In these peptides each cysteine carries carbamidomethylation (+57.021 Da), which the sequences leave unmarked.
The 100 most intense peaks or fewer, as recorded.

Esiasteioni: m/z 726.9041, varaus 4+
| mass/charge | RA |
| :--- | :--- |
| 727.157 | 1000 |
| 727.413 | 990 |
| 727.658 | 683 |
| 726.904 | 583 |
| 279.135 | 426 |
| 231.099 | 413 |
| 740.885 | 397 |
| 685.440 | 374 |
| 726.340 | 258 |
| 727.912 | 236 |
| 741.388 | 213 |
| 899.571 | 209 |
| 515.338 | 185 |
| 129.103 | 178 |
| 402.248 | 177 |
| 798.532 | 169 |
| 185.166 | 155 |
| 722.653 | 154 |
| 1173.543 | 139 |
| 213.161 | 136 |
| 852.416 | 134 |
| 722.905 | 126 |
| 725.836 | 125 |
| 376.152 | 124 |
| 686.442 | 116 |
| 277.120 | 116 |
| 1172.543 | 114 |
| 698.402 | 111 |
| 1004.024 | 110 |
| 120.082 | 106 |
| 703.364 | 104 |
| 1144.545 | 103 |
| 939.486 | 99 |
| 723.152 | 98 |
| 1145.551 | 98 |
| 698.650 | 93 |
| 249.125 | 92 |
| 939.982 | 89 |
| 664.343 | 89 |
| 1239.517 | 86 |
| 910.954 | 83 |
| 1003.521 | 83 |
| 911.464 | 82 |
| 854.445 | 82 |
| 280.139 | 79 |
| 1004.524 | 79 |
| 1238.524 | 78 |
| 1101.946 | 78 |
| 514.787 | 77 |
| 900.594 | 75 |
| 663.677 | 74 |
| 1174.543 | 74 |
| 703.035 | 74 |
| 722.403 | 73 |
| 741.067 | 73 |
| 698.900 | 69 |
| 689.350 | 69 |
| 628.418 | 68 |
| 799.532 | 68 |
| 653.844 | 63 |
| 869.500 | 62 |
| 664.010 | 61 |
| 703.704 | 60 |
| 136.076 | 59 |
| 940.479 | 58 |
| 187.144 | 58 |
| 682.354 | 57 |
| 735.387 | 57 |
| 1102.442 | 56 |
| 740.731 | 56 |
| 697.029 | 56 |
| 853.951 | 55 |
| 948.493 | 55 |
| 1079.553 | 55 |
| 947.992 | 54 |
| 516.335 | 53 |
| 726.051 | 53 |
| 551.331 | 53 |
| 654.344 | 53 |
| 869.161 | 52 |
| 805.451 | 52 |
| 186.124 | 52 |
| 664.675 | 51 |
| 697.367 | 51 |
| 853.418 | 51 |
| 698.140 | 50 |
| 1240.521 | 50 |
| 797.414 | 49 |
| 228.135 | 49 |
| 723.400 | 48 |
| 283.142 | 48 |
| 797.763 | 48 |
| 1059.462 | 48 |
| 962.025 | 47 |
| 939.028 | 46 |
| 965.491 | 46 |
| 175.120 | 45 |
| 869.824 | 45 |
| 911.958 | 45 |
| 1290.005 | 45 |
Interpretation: DGKWERKKFMGTELNGKTLGILGLGR (prob. 99%)
Calculated mass: 2903.5804 Da; Error: +2.4 ppm; Explained intensity: 54%; Backbone bonds with an ion: 13 of 25; Protein match: D-3-phosphoglycerate dehydrogenase (PHGDH, O43175); Neutral mass: 2903.587 Da; Residues whose order the peaks leave open: D1-K8, F9-M10, T12-L14, G23-G25
Peak identities: 727.157 is precursor++++ iso1, 727.413 is precursor++++ iso2, 727.658 is precursor++++ iso3, 726.904 is precursor++++, 685.440 is y7, 899.571 is y9, 515.338 is y5, 402.248 is y4, 798.532 is y8, 722.653 is precursor-NH3++++, 722.905 is precursor-NH3++++ iso1, 686.442 is y7 iso1, 1004.024 is b17++ iso1, 120.082 is immonium F, 703.364 is b18+++ iso1, 939.486 is b16++, 723.152 is precursor-NH3++++ iso2, 939.982 is b16++ iso1, 910.954 is b15++, 1003.521 is b17++, 911.464 is b15++ iso1, 854.445 is b14++ iso1, 1004.524 is b17++ iso2, 514.787 is b8++, 703.035 is b18+++, 722.403 is precursor-H2O++++, 741.067 is b19+++ iso1, 628.418 is y6, 799.532 is y8 iso1, 653.844 is b10++, 703.704 is b18+++ iso2, 940.479 is b16++ iso2, 682.354 is b11++, 740.731 is b19+++, 853.951 is b14++, 654.344 is b10++ iso1, 228.135 is int GLG, 723.400 is precursor-NH3++++ iso3, 283.142 is b3-H2O, 939.028 is y18++, 175.120 is y1

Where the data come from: The sample analysed here came from Homo sapiens. The protease used was trypsin. Fragment ions were generated by HCD.